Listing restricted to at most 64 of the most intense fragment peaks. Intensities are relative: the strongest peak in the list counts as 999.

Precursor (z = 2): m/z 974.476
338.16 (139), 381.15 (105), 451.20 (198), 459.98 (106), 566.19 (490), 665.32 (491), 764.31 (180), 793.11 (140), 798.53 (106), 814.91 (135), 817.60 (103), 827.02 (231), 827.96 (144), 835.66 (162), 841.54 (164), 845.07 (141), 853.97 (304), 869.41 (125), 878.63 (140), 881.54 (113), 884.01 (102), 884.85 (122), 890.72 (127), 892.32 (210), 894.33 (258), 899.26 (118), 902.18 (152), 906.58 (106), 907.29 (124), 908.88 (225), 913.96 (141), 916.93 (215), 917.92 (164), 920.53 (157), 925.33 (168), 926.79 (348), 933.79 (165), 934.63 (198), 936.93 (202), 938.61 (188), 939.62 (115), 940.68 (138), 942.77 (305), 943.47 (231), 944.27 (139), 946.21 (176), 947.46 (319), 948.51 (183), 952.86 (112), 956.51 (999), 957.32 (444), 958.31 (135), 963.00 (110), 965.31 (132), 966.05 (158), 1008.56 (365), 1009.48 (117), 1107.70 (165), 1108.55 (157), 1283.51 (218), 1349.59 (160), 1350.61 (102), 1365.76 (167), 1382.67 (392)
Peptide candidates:
- LQQTQNQVDEVVDIM[+31.9898]R [85%]
Modified residues: dioxidation on M15; Molecular formula: C79H134N24O31S; Theoretical neutral mass: 1946.9368 Da; Matched intensity: 26%; Bonds covered: 8 of 15; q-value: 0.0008; From protein: Vesicle-associated membrane protein 3 (VAMP3, Q15836); Protein positions: 15-30; Order not fixed by the main ion series: L1-Q2, Q3-Q5, N6-V8, D9-E10, M15-R16
Peak labels: y2 (338.16); y3 (451.20); y4 (566.19); y5 (665.32); y6 (764.31); y8 (1008.56); y11 (1349.59); y14^2+ (853.97); b11 (1283.51); b12 (1382.67); prec-18^2+ (965.31); y8 isotope (1009.48); y11 isotope (1350.61)

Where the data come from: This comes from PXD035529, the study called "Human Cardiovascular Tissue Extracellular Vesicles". The proteins were cleaved with trypsin. The instrument in this experiment was Orbitrap Fusion Lumos; ions were fragmented by CID. Fragment masses are of low resolution, good to about 0.5 m/z.